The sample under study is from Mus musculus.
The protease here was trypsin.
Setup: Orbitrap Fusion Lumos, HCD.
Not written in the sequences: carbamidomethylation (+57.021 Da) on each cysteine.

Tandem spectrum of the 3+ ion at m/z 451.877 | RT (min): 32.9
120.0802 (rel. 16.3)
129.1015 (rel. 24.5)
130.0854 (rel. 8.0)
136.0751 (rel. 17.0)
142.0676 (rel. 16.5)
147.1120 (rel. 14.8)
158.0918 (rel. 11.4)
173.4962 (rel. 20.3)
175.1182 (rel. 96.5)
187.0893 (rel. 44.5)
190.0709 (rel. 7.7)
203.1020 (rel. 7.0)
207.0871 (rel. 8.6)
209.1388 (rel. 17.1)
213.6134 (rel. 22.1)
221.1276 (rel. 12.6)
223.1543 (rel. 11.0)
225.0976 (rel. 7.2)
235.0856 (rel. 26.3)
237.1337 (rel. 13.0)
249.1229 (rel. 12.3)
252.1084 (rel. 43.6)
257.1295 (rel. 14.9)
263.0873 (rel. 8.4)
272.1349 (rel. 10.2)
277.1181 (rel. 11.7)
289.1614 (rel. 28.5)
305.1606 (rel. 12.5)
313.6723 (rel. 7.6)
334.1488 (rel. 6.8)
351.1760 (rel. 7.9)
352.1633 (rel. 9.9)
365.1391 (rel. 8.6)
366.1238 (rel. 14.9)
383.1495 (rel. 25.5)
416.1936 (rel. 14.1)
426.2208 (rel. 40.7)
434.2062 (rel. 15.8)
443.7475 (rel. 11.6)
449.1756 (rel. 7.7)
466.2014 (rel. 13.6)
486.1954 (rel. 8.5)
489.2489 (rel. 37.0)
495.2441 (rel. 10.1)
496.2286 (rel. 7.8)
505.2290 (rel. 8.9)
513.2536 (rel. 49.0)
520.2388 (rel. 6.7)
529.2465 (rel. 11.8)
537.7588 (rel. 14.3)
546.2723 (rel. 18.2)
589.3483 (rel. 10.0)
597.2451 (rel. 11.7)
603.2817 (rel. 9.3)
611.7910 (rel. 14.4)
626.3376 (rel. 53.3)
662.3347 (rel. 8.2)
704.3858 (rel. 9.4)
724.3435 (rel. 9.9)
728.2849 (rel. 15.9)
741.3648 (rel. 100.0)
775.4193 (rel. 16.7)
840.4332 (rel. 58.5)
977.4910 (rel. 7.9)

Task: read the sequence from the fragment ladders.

Precursor m/z 451.877, charge 3+, neutral mass 1352.609 Da.

y ions in order from the C-terminus, measured from water plus a proton (19.018):
y1 175.1182: +156.1004 = R
y2 289.1614: +114.0432 = N
y3 426.2208: +137.0594 = H
y4 513.2536: +87.0328 = S
y5 626.3376: +113.0840 = L/I
y6 741.3648: +115.0272 = D
y7 840.4332: +99.0684 = V
y8 977.4910: +137.0578 = H
Difference between MH+ and the last y ion: 376.13 = a gap, left open

b-ion ladder, read starting at the N-terminus, from a single proton (1.007):
b2 263.0873: +262.0800 = a gap, perhaps D + F, or D + M(+15.99), or M + M
b ion 728.2849: +465.1976 = a gap, left open

Across the two ladders, b 263.0873 to the complement of y 977.4910: 114.05 = N

Partial sequence: {262.0800}NHVDLSHNR. L = Leu or Ile.

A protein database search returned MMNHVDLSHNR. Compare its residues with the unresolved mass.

262.0800 = MM (calculated 262.081)
The peptide's calculated mass is 1352.608 Da.

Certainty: 99%
Annotated peaks: y6 741.3648, y1 175.1182, y7 840.4332, y5 626.3376, y4 513.2536, internal-NH 252.1084, y3 426.2208, y8++ 489.2489, y2 289.1614, internal-MNH 383.1495, y3++ 213.6134, y9++ 546.2723, internal-HV-CO 209.1388, b6 728.2849, y4++ 257.1295, y10++ 611.7910, y9-NH3++ 537.7588, internal-NHVD 466.2014, internal-HV 237.1337, y5-NH3++ 305.1606, y1-NH3 158.0918, y2-NH3 272.1349, y4-H2O 495.2441, internal-HVD 352.1633, y6-NH3 724.3435, y10-NH3++ 603.2817, internal-SH-H2O 207.0871, b2 263.0873, internal-NHV 351.1760, y8 977.4910, y4-NH3 496.2286, y5++ 313.6723, internal-SH 225.0976